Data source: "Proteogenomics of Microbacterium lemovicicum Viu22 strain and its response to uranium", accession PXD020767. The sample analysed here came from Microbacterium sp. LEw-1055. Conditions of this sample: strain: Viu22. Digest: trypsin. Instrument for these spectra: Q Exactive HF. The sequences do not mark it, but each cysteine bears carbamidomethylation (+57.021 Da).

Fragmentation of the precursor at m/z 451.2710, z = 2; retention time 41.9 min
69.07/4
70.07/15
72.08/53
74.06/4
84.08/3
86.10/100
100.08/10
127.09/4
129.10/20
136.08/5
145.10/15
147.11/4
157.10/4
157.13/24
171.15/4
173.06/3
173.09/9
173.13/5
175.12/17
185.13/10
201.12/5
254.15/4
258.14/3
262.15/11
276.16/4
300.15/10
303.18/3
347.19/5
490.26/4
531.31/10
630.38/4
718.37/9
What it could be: {"ATVVALAEK": 0.99}
Modified residues: none; Formula: C40H72N10O13; Explained intensity: 73%; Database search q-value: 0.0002
What each peak is:
ion	m/z
V immonium	72.08
T immonium	74.06
K-NH3 immonium	84.08
L/I immonium	86.10
y1-H2O	129.10
a2	145.10
y1	147.11
int AL-CO	157.13
b2	173.09
int TV-CO	173.13
int AL	185.13
int TV	201.12
b3-H2O	254.15
y2-H2O	258.14
y2	276.16
y3	347.19
y5	531.31
y6	630.38